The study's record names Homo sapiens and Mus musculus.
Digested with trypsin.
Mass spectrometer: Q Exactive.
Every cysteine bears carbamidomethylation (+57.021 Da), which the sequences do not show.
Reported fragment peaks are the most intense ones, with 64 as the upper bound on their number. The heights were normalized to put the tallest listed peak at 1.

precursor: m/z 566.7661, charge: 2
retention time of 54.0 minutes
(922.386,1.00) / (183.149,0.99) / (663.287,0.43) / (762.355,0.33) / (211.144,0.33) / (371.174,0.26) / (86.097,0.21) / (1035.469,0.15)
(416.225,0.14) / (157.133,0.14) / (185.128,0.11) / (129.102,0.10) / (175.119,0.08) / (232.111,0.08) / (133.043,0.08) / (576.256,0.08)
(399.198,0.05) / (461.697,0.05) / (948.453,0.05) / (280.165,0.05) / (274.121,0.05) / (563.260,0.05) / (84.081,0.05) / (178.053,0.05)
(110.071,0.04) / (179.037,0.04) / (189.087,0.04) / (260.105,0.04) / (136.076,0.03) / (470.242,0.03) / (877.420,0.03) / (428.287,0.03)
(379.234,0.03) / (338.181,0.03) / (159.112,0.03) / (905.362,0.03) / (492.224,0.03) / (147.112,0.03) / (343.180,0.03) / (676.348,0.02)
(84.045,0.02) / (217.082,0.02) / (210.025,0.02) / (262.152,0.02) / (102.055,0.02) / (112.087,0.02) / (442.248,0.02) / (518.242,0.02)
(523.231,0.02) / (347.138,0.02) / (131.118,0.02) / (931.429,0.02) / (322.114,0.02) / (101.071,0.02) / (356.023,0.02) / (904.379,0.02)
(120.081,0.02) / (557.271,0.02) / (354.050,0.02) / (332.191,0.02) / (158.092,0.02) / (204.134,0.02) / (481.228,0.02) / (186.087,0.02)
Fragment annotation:
y1	175.119
y2	262.152
y4	416.225
y5	576.256
y6	663.287
y7	762.355
y8	922.386
y8²⁺	461.697
y9	1035.469
y9²⁺	518.242
b2	211.144
b3	371.174
b4	470.242
b5	557.271
y1-NH3	158.092
y4-NH3	399.198
y8-H2O	904.379
y8-NH3	905.362
a2	183.149
a3	343.180
a4	442.248
int(CV-CO)	232.111
int(CV)	260.105
int(IC)	274.121
int(CVS)	347.138
imm L/I	86.097
imm R-NH3	112.087
imm C(cam)	133.043
Sequence: PICVSCPGSR
Probability correct: 99%
PTMs: only the fixed ones
Precursor mass error: +1.0 ppm
Matched intensity: 79%
Backbone bonds with an ion: 8 of 9
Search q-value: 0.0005
Order taken from the database: P7-G8